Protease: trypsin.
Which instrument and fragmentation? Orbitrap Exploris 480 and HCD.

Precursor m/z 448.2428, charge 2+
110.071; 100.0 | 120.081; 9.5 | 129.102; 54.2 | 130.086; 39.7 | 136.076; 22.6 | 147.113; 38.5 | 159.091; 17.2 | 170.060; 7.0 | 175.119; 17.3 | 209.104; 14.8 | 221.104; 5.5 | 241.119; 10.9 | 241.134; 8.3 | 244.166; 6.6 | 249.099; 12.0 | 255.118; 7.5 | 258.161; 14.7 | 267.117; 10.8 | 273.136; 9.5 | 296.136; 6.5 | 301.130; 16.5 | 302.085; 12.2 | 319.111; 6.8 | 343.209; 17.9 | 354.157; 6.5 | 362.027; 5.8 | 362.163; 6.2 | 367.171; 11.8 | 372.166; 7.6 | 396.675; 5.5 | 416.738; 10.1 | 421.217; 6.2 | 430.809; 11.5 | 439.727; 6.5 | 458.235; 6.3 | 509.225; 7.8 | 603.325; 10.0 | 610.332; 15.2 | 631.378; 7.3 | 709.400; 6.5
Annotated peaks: 110.07 (imm H); 129.10 (y1-H2O); 130.09 (y1-NH3); 147.11 (y1); 159.09 (imm W); 610.33 (y6); 209.10 (int(AH)); 258.16 (a2); 367.17 (int(SAHA)); 244.17 (y2); 439.73 (precursor-NH3²⁺); 709.40 (y7); 296.14 (int(SAH))
Call: WVSAHAPK
Probability: 98%
PTMs: none | Elemental formula: C42H62N12O10 | Precursor error: -0.2 ppm | Intensity explained: 56% | Neutral mass: 894.471 Da | Residues the ladder does not order: S3-A6